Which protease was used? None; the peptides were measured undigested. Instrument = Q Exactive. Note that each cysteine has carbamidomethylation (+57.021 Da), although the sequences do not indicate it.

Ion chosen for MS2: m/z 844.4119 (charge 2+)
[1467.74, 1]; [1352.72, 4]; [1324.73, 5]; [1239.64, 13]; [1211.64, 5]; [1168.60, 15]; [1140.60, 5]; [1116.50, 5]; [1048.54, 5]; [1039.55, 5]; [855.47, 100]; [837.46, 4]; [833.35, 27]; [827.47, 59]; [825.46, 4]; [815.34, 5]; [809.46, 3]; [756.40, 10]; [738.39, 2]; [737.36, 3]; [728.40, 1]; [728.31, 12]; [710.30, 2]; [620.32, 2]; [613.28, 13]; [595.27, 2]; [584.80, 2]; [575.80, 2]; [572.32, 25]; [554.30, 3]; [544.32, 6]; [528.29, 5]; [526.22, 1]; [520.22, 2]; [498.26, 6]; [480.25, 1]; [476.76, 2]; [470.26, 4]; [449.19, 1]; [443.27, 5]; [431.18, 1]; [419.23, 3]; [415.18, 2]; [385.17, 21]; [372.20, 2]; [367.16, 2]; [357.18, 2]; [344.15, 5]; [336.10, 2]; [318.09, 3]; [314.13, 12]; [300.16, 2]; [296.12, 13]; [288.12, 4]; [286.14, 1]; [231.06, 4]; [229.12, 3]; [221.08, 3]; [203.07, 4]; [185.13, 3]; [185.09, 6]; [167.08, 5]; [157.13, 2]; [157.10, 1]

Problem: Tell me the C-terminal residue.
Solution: S, that is, serine.

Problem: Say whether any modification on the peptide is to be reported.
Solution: No, there is none to report.

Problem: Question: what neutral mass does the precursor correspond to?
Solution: The neutral mass is 1686.809 Da, from (m/z − 1.00728) × 2.

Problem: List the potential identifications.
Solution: RSQVTPSVPSEALDDS
P(correct): 0.99

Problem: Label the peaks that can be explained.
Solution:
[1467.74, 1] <b(14)>; [1352.72, 4] <b(13)>; [1324.73, 5] <a(13)>; [1239.64, 13] <b(12)>; [1211.64, 5] <a(12)>; [1168.60, 15] <b(11)>; [1140.60, 5] <a(11)>; [1116.50, 5] <y(11)>; [1048.54, 5] <n/a>; [1039.55, 5] <b(10)>; [855.47, 100] <b(8)>; [837.46, 4] <b(8)-18>; [833.35, 27] <y(8)>; [827.47, 59] <a(8)>; [825.46, 4] <n/a>; [815.34, 5] <y(8)-18>; [809.46, 3] <n/a>; [756.40, 10] <b(7)>; [738.39, 2] <b(7)-18>; [737.36, 3] <n/a>; [728.40, 1] <a(7)>; [728.31, 12] <n/a>; [710.30, 2] <n/a>; [620.32, 2] <b(12)(2+)>; [613.28, 13] <int(PSEALD)>; [595.27, 2] <n/a>; [584.80, 2] <b(11)(2+)>; [575.80, 2] <b(11)-18(2+)>; [572.32, 25] <b(5)>; [554.30, 3] <b(5)-18>; [544.32, 6] <a(5)>; [528.29, 5] <n/a>; [526.22, 1] <n/a>; [520.22, 2] <y(5)>; [498.26, 6] <int(PSEAL)>; [480.25, 1] <n/a>; [476.76, 2] <b(9)(2+)>; [470.26, 4] <n/a>; [449.19, 1] <y(4)>; [443.27, 5] <n/a>; [431.18, 1] <y(4)-18>; [419.23, 3] <b(8)-18(2+)>; [415.18, 2] <int(ALDD)>; [385.17, 21] <int(PSEA)>; [372.20, 2] <b(3)>; [367.16, 2] <n/a>; [357.18, 2] <n/a>; [344.15, 5] <int(LDD)>; [336.10, 2] <y(3)>; [318.09, 3] <y(3)-18>; [314.13, 12] <int(PSE)>; [300.16, 2] <int(ALD)>; [296.12, 13] <int(PSE-18)>; [288.12, 4] <int(SEA)>; [286.14, 1] <int(TPS)>; [231.06, 4] <int(DD)>; [229.12, 3] <int(LD)>; [221.08, 3] <y(2)>; [203.07, 4] <y(2)-18>; [185.13, 3] <int(AL)>; [185.09, 6] <int(PS)>; [167.08, 5] <int(PS-18)>; [157.13, 2] <int(AL-28)>; [157.10, 1] <int(PS-28)>

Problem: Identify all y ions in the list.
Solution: y2, y3, y4, y5, y8 and y11.

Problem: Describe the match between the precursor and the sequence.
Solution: That is an error of +1.9 ppm, since the calculated m/z is 844.4103.

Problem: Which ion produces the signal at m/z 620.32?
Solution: Peak at m/z 620.32, assigned b(12)(2+): the first 12 residues (RSQVTPSVPSEA), charge 2+.